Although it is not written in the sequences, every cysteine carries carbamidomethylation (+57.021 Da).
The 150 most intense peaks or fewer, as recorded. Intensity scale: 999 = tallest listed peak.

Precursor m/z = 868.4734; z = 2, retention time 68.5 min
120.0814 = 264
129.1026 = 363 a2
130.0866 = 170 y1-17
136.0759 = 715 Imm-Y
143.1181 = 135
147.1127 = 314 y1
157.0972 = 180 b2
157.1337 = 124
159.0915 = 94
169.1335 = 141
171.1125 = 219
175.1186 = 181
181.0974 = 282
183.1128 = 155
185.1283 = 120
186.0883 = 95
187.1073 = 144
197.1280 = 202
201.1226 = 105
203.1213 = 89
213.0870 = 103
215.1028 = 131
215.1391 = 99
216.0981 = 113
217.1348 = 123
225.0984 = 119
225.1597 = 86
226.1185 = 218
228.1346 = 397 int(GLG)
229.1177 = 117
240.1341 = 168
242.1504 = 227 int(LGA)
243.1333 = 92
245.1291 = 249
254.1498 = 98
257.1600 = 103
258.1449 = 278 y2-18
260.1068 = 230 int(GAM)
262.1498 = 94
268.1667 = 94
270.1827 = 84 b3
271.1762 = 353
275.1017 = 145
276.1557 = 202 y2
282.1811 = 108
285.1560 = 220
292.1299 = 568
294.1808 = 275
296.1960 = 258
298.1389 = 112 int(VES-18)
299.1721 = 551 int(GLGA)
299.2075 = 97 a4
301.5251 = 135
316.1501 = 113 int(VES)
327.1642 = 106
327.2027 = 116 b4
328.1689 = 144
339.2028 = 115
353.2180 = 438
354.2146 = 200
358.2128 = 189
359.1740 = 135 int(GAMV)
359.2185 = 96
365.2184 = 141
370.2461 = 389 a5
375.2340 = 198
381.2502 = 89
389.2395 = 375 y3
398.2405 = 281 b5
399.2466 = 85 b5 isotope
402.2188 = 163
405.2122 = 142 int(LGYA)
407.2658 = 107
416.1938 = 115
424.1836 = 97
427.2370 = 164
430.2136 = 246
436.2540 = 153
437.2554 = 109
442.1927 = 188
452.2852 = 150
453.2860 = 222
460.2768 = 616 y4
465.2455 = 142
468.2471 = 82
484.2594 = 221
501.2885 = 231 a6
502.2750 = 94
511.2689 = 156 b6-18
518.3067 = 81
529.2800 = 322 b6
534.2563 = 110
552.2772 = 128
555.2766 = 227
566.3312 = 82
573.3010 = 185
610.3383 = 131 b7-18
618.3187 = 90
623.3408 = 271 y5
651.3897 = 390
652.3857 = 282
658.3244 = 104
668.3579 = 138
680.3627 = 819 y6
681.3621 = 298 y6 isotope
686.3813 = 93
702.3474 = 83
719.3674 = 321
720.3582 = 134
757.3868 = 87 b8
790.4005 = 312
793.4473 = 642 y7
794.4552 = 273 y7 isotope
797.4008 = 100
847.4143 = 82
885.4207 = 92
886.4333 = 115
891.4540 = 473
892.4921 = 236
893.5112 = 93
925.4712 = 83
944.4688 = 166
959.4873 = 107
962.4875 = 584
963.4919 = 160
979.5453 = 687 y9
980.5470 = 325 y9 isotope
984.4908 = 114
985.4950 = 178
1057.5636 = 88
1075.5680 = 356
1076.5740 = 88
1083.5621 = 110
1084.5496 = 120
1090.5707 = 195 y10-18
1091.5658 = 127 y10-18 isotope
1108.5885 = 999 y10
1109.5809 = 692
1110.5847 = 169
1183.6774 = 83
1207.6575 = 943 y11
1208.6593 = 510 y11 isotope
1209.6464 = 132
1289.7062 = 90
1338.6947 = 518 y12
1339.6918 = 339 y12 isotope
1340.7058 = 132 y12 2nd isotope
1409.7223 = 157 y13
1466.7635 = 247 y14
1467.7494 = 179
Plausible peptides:
* VGLGAMVESVLGYALEK: secure, 99%
Monoisotopic mass: 1734.9226 Da | Explained intensity: 45% | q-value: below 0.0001 | Protein's organism: Streptomyces peucetius | Neutral mass: 1734.932 Da | Stretches of unproven order: V1-G2, S9-V10
Probably mixed in: YQPQTDLLEGTATLLATATQDLSR (3+, m/z 869.45): 175.1186 y1, 262.1498 y2, 292.1299 b2, 375.2340 y3, 618.3187 y5, 719.3674 y6, 790.4005 y7, 891.4540 y8, 959.4873 b8, 962.4875 y9, 1075.5680 y10, 1289.7062 y12

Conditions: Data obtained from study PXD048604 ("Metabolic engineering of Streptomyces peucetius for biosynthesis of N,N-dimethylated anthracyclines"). Sample: Streptomyces peucetius subsp. caesius. The industrial Streptomyces peucetius strain G001 was engineered with aclarubicin and rhodomycin pathway genes and a dnrS deletion to produce N,N-dimethylated anthracyclines. Label-free quantitative proteomics of the engineered strain MAG304, grown in E1 medium and harvested after 2, 3 or 4 days, was used to check whether the P450 DoxA is abundant enough. Digestion was done with trypsin. Spectra from Q Exactive HF, fragmentation method HCD.